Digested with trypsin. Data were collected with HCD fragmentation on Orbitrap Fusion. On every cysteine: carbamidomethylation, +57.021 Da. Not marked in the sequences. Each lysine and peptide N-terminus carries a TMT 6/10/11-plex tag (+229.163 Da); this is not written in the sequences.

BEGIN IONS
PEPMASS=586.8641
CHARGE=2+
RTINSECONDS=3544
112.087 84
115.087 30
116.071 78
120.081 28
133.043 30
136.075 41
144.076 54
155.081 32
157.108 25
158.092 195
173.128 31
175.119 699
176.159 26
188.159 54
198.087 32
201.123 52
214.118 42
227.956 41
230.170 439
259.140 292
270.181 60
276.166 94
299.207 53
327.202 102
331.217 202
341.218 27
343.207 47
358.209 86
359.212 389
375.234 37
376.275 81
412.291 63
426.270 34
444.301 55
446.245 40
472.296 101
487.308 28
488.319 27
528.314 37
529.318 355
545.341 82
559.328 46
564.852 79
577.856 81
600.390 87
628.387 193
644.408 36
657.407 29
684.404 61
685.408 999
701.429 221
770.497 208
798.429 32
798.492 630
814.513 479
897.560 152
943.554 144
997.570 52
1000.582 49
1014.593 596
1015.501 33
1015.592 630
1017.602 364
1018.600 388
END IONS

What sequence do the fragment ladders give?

With a charge of 2+, the precursor at m/z 586.8641 amounts to 1171.714 Da as a neutral molecule.

Series: y; read from: C-terminus; start: water plus a proton (19.018):
y1 175.119: +156.101 = R
y2 276.166: +101.047 = T
y3 375.234: +99.068 = V
y4 488.319: +113.085 = L/I
y5 545.341: +57.022 = G
y6 644.408: +99.067 = V
y7 701.429: +57.021 = G
y8 814.513: +113.084 = L/I
Gap from the last y ion to MH+: 358.21 = E with the terminal +229.16

For the b series, read from the N-terminus and start from a proton (1.007):
b1 359.212: +358.205 = E with the terminal +229.16
b2 472.296: +113.084 = L/I
b3 529.318: +57.022 = G
b4 628.387: +99.069 = V
b5 685.408: +57.021 = G
b6 798.492: +113.084 = L/I
b7 897.560: +99.068 = V
MH+ less water exceeds the last b ion by 257.15, corresponding to possibly R + T

The matching peptide is ELGVGLVTR; 1171.713 Da is its calculated mass. The mass differences alone cannot distinguish L from I.

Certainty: 0.99
Peak annotations:
m/z 175.119: y1
m/z 276.166: y2
m/z 375.234: y3
m/z 488.319: y4
m/z 545.341: y5
m/z 644.408: y6
m/z 701.429: y7
m/z 814.513: y8
m/z 359.212: b1
m/z 472.296: b2
m/z 529.318: b3
m/z 628.387: b4
m/z 685.408: b5
m/z 798.492: b6
m/z 897.560: b7
m/z 157.108: y1-H2O
m/z 158.092: y1-NH3
m/z 259.140: y2-NH3
m/z 358.209: y3-NH3
m/z 528.314: y5-NH3
m/z 684.404: y7-NH3
m/z 331.217: a1
m/z 444.301: a2
m/z 600.390: a4
m/z 770.497: a6
m/z 577.856: precursor-H2O^2
m/z 173.128: int(VT-CO)
m/z 201.123: int(VT)
m/z 214.118: int(GVG)
m/z 270.181: int(LGV)
m/z 327.202: int(LGVG)
m/z 112.087: immonium R-NH3
m/z 230.170: intact tag